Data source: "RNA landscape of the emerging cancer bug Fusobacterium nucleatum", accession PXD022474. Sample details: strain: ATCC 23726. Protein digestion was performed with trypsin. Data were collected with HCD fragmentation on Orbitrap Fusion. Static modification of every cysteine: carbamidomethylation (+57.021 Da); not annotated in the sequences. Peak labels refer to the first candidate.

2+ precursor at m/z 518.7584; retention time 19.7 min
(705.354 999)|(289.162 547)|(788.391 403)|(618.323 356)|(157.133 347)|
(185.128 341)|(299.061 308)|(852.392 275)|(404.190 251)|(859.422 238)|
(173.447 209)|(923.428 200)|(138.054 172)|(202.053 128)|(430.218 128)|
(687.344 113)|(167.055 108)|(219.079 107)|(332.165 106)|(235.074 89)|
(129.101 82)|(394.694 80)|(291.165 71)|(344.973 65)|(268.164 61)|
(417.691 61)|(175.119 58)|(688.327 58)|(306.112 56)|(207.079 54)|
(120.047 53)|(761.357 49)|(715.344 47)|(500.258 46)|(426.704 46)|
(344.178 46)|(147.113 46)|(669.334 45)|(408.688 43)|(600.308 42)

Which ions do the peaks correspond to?
  157.133 a2
  175.119 y1
  185.128 b2
  207.079 internal M[Oxidation]S-CO
  219.079 internal AM[Oxidation]
  235.074 internal M[Oxidation]S
  268.164 b3-CH4SO
  289.162 y3
  306.112 internal AM[Oxidation]S
  332.165 b3
  344.178 y7-H2O++
  404.190 y4
  417.691 y8-H2O++
  600.308 y6-H2O
  618.323 y6
  687.344 y7-H2O
  688.327 y7-NH3
  705.354 y7
  788.391 y8-CH4SO
  852.392 y8
  923.428 y9

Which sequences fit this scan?
1) IAM[Oxidation]STLDGGR - 99%

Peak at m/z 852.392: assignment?
Peak at m/z 852.392, assigned y8: the last 8 residues (MSTLDGGR), charge 1+.

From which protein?
Rubredoxin (bcd, D5RDA0), residues 234 to 243.

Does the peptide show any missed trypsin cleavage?
No, none.